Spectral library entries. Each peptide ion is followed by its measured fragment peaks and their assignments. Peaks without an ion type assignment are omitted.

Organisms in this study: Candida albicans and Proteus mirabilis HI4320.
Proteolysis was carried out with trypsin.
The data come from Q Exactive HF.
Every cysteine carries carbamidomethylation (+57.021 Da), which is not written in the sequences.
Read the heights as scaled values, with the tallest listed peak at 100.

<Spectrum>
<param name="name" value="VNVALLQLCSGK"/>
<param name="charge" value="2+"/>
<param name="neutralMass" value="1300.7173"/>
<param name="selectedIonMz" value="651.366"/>
<mz>214.118 129.102 564.275 147.112 451.198 186.123 130.087 313.185 197.091 805.414 918.498 291.164 692.339 242.149 989.539 355.232 285.156 185.128 675.313 157.133</mz>
<intensity>100 38 32 32 28 24 24 23 22 21 16 15 15 15 13 12 11 9 8 8</intensity>
<ann>"b2+" "y1-H2O+" "y5+" "y1+" "y4+" "a2+" "y1-NH3+" "b3+" "b2-NH3+" "y7+" "y8+" "y3+" "y6+" "LQ internal" "y9+" "LLQ internal" "NVA internal" "AL internal" "y6-NH3+" "AL-CO internal"</ann>
</Spectrum>
Match probability: 99%

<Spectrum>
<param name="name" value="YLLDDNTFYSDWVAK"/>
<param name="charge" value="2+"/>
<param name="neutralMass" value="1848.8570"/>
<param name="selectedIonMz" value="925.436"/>
<mz>136.076 249.160 277.155 218.150 120.081 503.298 705.358 147.113 868.420 129.102 159.092 389.145 317.218 130.086 1015.482 618.325 344.146 229.118 171.113</mz>
<intensity>100 88 36 20 20 18 15 14 13 12 11 10 9 9 7 6 6 5 5</intensity>
<ann>"imm. Y" "a2+" "b2+" "y2+" "imm. F" "y4+" "y6+" "y1+" "y7+" "y1-H2O+" "imm. W" "SDW internal" "y3+" "y1-NH3+" "y8+" "y5+" "LDD internal" "LD internal" "VA internal"</ann>
</Spectrum>
Match probability: 99%

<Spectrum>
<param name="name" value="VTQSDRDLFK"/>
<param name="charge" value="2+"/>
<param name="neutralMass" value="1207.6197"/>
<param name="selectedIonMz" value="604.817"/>
<mz>120.081 130.086 129.102 147.112 880.445 173.128 802.364 1008.508 294.181 1109.557 915.446 887.460 201.123 678.391 183.112 991.477 407.266 230.113 793.413</mz>
<intensity>100 90 87 84 67 57 54 39 33 28 28 28 26 22 22 22 17 14 12</intensity>
<ann>"imm. F" "y1-NH3+" "y1-H2O+" "y1+" "y7+" "a2+" "b7+" "y8+" "y2+" "y9+" "b8+" "a8+" "b2+" "y5+" "b2-H2O+" "y8-NH3+" "y3+" "TQ internal" "y6+"</ann>
</Spectrum>
Match probability: 99%